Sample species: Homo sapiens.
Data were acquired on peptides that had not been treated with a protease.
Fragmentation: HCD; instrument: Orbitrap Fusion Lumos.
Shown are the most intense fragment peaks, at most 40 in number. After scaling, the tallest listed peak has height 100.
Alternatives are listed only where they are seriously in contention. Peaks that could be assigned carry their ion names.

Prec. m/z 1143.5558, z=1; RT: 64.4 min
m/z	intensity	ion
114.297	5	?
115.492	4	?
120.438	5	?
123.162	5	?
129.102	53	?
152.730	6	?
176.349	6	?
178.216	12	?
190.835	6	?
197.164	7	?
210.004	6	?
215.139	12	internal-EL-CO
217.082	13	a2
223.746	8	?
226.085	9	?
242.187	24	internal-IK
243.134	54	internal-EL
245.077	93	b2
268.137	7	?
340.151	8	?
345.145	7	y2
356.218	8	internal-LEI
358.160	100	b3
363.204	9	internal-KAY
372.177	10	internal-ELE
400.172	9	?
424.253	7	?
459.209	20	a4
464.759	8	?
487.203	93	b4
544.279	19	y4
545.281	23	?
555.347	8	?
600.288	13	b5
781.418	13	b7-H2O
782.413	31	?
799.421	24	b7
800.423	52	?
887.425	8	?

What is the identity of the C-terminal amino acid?
That is tyrosine (Y).

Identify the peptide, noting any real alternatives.
DELEIKAYY, 99%

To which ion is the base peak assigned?
m/z 358.160: b3, the first 3 residues (DEL), charge 1+.

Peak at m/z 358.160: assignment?
The ion b3 gives the peak at m/z 358.160; it corresponds to the first 3 residues (DEL), charge 1+.